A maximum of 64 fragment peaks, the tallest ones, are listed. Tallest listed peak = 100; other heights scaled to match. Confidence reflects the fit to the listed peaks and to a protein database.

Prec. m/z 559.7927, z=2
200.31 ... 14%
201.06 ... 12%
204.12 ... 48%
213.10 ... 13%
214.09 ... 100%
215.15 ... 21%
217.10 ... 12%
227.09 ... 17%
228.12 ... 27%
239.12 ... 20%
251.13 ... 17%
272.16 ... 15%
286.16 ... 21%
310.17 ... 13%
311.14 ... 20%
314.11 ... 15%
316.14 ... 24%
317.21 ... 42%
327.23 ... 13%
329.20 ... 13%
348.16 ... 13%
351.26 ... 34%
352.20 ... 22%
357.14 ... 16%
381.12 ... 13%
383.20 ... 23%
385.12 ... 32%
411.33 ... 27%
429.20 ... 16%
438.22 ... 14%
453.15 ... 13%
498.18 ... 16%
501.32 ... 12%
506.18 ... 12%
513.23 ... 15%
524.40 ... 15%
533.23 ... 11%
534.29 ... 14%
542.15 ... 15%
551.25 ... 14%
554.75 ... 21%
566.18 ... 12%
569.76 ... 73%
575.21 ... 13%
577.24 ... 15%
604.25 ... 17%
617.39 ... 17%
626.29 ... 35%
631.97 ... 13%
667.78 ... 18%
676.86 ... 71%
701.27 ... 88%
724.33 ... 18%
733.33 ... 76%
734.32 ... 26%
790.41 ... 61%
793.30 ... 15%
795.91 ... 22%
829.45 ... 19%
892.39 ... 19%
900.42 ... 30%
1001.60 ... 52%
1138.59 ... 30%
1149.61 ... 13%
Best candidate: VDITLGPEM[+15.9949]K
Est. probability: 90%
Other possibilities: -
Chemical formula: C48H83N11O17S
Calculated monoisotopic mass: 1117.5689 Da
Error: +1.7 ppm
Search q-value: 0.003
Precursor neutral mass: 1117.571 Da
Stretches of unproven order: V1-T4, G6-K10
Annotated peaks: 310.17 is b3-H2O | 411.33 is b4-H2O | 429.20 is b4 | 524.40 is b5-H2O | 542.15 is b5 | 577.24 is y5

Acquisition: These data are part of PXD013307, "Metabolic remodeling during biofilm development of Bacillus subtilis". Origin (species): Bacillus subtilis subsp. subtilis NCIB 3610 = ATCC 6051 = DSM 10. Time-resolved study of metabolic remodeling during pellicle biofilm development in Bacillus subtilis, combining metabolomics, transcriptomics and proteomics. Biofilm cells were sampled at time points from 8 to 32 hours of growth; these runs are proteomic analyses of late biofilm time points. The sample: strain: NCIB 3610; material: pellicle biofilm cells; time: 32 h. The protease used was trypsin. Fragmentation was done with HCD. The fragment scans are low resolution (about ±0.5 m/z).